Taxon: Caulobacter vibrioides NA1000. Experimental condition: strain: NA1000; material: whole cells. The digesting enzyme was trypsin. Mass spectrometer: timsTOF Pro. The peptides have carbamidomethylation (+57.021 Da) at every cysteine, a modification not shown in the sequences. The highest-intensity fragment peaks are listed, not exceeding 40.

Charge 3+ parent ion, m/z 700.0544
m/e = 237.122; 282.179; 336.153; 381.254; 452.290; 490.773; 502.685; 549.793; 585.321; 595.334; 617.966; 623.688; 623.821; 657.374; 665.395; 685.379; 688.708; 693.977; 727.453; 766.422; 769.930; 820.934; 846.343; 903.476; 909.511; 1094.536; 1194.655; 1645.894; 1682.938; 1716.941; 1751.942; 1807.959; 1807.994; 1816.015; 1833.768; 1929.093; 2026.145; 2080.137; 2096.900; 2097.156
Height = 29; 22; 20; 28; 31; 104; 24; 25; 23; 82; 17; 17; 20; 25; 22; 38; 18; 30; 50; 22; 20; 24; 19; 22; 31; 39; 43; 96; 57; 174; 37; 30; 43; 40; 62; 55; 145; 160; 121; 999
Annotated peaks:
549.793: y11^2+
1682.938: y16
1194.655: b11
903.476: b18-18^2+
Match: ETGKKPLVFGHSMGGLIAQK (60%)
Precursor neutral mass: 2097.141 Da